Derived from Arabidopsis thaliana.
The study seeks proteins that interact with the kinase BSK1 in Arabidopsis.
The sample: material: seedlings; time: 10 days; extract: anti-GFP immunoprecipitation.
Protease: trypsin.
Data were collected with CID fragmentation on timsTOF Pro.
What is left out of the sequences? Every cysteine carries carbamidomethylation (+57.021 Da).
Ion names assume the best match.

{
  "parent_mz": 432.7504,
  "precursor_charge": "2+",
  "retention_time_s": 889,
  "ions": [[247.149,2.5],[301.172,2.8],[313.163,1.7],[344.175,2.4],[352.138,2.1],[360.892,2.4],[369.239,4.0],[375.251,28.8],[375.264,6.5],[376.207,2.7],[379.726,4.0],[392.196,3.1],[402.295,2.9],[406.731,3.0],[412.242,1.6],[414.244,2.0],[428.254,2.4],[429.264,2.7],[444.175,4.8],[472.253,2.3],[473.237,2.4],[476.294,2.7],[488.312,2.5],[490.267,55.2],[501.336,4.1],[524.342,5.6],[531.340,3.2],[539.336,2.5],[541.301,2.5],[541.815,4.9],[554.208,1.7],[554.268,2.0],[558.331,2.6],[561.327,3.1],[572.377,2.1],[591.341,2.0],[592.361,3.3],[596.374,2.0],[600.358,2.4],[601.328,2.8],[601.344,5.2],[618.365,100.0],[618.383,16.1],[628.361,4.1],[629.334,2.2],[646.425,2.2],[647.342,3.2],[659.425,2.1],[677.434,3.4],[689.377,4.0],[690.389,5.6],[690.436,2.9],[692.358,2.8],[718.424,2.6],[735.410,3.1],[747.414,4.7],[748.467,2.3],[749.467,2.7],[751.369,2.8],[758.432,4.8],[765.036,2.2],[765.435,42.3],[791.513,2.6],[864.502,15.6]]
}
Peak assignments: y5 618.365; b4 490.267; y6 765.435; b6 690.389; y6-H2O 747.414; y5-NH3++ 301.172; y5-NH3 601.328; b4-NH3 473.237; y5-H2O 600.358; b4-H2O 472.253
Suggested sequence: VFKDLSR (highly likely)
Error: -0.3 ppm | Bond coverage: 4 of 6 | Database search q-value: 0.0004 | Order not shown by the fragments: K3-D4, L5-S6